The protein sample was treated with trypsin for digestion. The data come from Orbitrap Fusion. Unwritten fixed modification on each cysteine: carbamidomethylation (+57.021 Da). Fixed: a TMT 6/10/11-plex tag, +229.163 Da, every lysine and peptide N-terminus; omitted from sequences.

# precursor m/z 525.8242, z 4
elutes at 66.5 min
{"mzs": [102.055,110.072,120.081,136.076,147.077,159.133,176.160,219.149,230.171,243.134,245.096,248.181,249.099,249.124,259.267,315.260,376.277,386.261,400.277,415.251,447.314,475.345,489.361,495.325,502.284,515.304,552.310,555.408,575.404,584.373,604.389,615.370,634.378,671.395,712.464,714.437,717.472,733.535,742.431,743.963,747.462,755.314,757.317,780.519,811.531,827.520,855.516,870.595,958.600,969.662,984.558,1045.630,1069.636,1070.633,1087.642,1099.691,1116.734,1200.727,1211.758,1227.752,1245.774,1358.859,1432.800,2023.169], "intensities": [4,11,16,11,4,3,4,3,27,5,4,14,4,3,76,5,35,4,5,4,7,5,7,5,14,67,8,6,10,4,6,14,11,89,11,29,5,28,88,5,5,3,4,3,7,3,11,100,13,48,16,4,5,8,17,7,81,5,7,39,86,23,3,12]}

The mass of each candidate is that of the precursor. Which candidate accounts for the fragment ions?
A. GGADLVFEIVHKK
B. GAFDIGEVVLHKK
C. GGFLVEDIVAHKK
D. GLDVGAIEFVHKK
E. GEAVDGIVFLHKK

Choose D, GLDVGAIEFVHKK. Per candidate, the matched b and y ions number 7 for A, 3 for B, 3 for C, 14 for D and 3 for E.

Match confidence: 99%
Labelled peaks: y1 +K at 376.28; y2 +K at 733.54; y3 +H at 870.60; y4 +V at 969.66; y5 +F at 1116.73; y6 +E at 1245.77; y7 +I at 1358.86; y9^2+ +GA at 743.96; b2 +GL at 400.28; b3 +D at 515.30; b5 +VG at 671.40; b6 +A at 742.43; b7 +I at 855.52; b8 +E at 984.56; a6 at 714.44; a7 at 827.52; int. IE at 243.13; int. HK at 495.33; imm E at 102.06; imm H at 110.07; imm F at 120.08; intact tag at 230.17